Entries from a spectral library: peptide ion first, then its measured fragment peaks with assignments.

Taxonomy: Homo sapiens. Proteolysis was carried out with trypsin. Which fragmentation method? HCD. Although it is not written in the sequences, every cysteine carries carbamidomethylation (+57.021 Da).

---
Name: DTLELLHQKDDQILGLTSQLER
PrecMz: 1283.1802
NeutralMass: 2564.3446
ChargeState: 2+
peaks:
  - [1274.675, 1.000, "parent-NH3^2"]
  - [940.997, 0.678, "y16^2"]
  - [1257.718, 0.593, "y11"]
  - [459.209, 0.548, "b4"]
  - [903.493, 0.533, "y8"]
  - [175.119, 0.518, "y1"]
  - [572.293, 0.515, "b5"]
  - [1615.874, 0.474, "y14"]
  - [1016.577, 0.453, "y9"]
  - [822.437, 0.446, "b7"]
  - [950.495, 0.427, "b8"]
  - [1487.773, 0.409, "y13"]
  - [1372.747, 0.406, "y12"]
  - [1226.174, 0.397, "y21^2 M+1"]
  - [1743.934, 0.374, "y15"]
  - [733.385, 0.365, "y6"]
  - [1274.179, 0.359, "parent-H2O^2"]
  - [1308.646, 0.357, "b11"]
  - [1880.987, 0.344, "y16"]
  - [997.539, 0.331, "y17^2"]
  - [437.186, 0.289]
  - [1054.080, 0.275, "y18^2"]
  - [685.380, 0.275, "b6"]
  - [221.452, 0.269]
  - [274.122, 0.256]
  - [1078.592, 0.229, "b9"]
  - [312.155, 0.218, "b3-H2O"]
  - [737.368, 0.217]
  - [110.072, 0.213, "immonium H"]
  - [1193.619, 0.202, "b10"]
  - [1225.674, 0.198, "y21^2"]
  - [138.055, 0.168]
  - [1726.905, 0.168, "y15-NH3"]
  - [136.076, 0.159]
  - [591.298, 0.153]
  - [632.338, 0.150, "y5"]
  - [794.443, 0.149, "a7"]
  - [330.166, 0.147, "b3"]
  - [417.245, 0.142, "y3"]
  - [1129.662, 0.140, "y10"]
  - [808.407, 0.136]
  - [243.134, 0.135, "internal LE"]
  - [266.125, 0.134, "internal HQ"]
  - [980.495, 0.134]
  - [204.087, 0.129]
  - [1663.879, 0.128, "b14 M+1"]
  - [1118.603, 0.120, "y19^2"]
  - [839.464, 0.120]
  - [1265.648, 0.119]
  - [851.453, 0.117, "b15-H2O^2"]
  - [544.300, 0.115, "a5"]
  - [1436.705, 0.112, "b12"]
  - [356.219, 0.110, "internal LEL"]
  - [1549.792, 0.110, "b13"]
  - [607.293, 0.109]
  - [441.198, 0.107, "b4-H2O"]
  - [1051.529, 0.106]
  - [1662.875, 0.103, "b14"]
  - [879.444, 0.102]
  - [304.161, 0.101, "y2"]
  - [872.468, 0.099, "y15^2"]
  - [1994.075, 0.099, "y17"]
  - [693.361, 0.098]
  - [846.471, 0.096, "y7"]
Conf.: very strong

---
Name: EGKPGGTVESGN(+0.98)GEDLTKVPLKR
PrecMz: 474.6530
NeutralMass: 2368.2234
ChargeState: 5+
peaks:
  - [638.315, 1.000]
  - [283.144, 0.891]
  - [591.289, 0.529]
  - [513.352, 0.516, "y4"]
  - [120.081, 0.441]
  - [801.379, 0.365]
  - [609.300, 0.265, "b7-H2O"]
  - [311.139, 0.249]
  - [136.076, 0.219]
  - [690.358, 0.193]
  - [129.103, 0.169]
  - [628.376, 0.167, "y11^2"]
  - [620.304, 0.136]
  - [331.685, 0.127]
  - [708.369, 0.123, "b8-H2O"]
  - [509.272, 0.120]
  - [535.341, 0.115, "y9^2"]
  - [612.420, 0.103, "y5"]
  - [685.886, 0.090, "y12^2"]
  - [508.253, 0.089, "b6-H2O"]
  - [199.072, 0.081]
  - [175.119, 0.080, "y1"]
  - [145.061, 0.079]
  - [201.124, 0.076]
  - [381.214, 0.073]
  - [234.145, 0.068]
  - [421.285, 0.065, "y7^2"]
  - [229.118, 0.061]
  - [714.399, 0.059, "y13^2"]
  - [542.624, 0.048]
  - [260.088, 0.048, "internal SGN(+0.98)"]
  - [477.826, 0.047, "y8^2"]
  - [837.411, 0.045, "b9-H2O"]
  - [573.277, 0.045]
  - [371.121, 0.044]
  - [171.077, 0.044]
  - [325.114, 0.043]
  - [740.516, 0.042, "y6"]
  - [257.180, 0.042, "y4^2"]
  - [819.402, 0.040]
  - [757.913, 0.039, "y14^2"]
  - [147.113, 0.039]
  - [127.051, 0.037]
  - [173.056, 0.037]
  - [295.140, 0.036]
  - [302.099, 0.036, "internal N(+0.98)GE"]
  - [505.610, 0.036, "y14^3"]
  - [181.061, 0.036]
  - [187.072, 0.035, "b2"]
  - [394.207, 0.035, "b4-H2O"]
  - [230.150, 0.034]
  - [492.249, 0.034]
  - [117.066, 0.031]
  - [627.312, 0.031, "b7"]
  - [282.152, 0.030]
  - [841.561, 0.030, "y7"]
  - [491.263, 0.030]
  - [396.224, 0.028]
  - [441.247, 0.028]
  - [126.055, 0.027]
  - [313.151, 0.026, "internal PGGT"]
  - [297.156, 0.025, "b3-H2O"]
  - [886.342, 0.025]
  - [173.129, 0.024]
Conf.: very strong